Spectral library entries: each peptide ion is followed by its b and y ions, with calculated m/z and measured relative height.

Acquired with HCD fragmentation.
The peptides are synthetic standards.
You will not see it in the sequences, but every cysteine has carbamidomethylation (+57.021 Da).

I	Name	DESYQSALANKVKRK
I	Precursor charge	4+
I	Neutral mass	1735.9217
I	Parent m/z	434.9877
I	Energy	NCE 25
147.113 : 97 = y1
245.077 : 317 = b2
319.550 : 122 = y8^3
332.109 : 97 = b3
343.229 : 49 = y9^3
372.240 : 97 = y10^3
386.761 : 49 = y6^2
414.926 : 49 = y11^3
422.280 : 366 = y7^2
469.281 : 97 = y12^3
478.822 : 999 = y8^2
495.172 : 49 = b4
498.291 : 634 = y13^3
514.340 : 414 = y9^2
557.856 : 926 = y10^2
621.886 : 317 = y11^2
623.231 : 49 = b5
710.263 : 73 = b6

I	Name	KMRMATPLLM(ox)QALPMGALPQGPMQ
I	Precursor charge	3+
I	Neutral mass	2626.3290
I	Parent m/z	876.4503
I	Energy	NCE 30
147.076 : 509 = y1
278.117 : 130 = y2
375.170 : 400 = y3
432.191 : 579 = y4
465.257 : 60 = b8^2
521.799 : 80 = b9^2
560.250 : 80 = y5
595.316 : 90 = b10^2
618.321 : 30 = b5
657.302 : 999 = y6
659.346 : 130 = b11^2
694.864 : 330 = b12^2
719.369 : 130 = b6
751.406 : 310 = b13^2
770.387 : 170 = y7
799.933 : 30 = b14^2
865.453 : 40 = b15^2
893.964 : 80 = b16^2
929.482 : 310 = b17^2
986.024 : 350 = b18^2
1034.551 : 30 = b19^2
1042.590 : 120 = b9
1098.580 : 60 = b20^2
1126.538 : 140 = y11
1127.091 : 110 = b21^2
1189.625 : 50 = b10
1388.721 : 30 = b12
1501.805 : 130 = b13
1971.041 : 20 = b18

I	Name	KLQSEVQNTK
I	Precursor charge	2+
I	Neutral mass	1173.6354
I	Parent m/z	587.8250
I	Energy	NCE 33
147.113 : 297 = y1
242.186 : 216 = b2
248.160 : 243 = y2
362.203 : 351 = y3
490.262 : 351 = y4
586.320 : 189 = b5
589.330 : 270 = y5
685.388 : 189 = b6
805.405 : 729 = y7
813.446 : 216 = b7
933.464 : 999 = y8
1046.548 : 675 = y9

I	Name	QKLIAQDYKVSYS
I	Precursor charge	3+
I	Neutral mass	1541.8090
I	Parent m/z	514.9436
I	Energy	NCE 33
106.050 : 999 = y1
257.161 : 61 = b2
269.113 : 246 = y2
277.687 : 31 = b5^2
356.145 : 15 = y3
370.245 : 261 = b3
455.214 : 31 = y4
483.329 : 123 = b4
554.366 : 123 = b5
583.309 : 169 = y5
637.859 : 46 = b11^2
682.425 : 15 = b6
719.390 : 61 = b12^2
746.372 : 123 = y6
797.452 : 46 = b7
861.399 : 138 = y7
960.515 : 77 = b8
1060.495 : 15 = y9

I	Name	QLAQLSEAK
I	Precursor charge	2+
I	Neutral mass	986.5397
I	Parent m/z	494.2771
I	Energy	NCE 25
147.113 : 140 = y1
218.150 : 430 = y2
242.150 : 280 = b2
313.187 : 320 = b3
338.187 : 130 = y6^2
347.193 : 120 = y3
373.706 : 230 = y7^2
430.248 : 20 = y8^2
434.225 : 799 = y4
441.246 : 20 = b4
547.309 : 999 = y5
554.330 : 10 = b5
675.367 : 350 = y6
746.404 : 999 = y7
841.441 : 20 = b8
859.488 : 90 = y8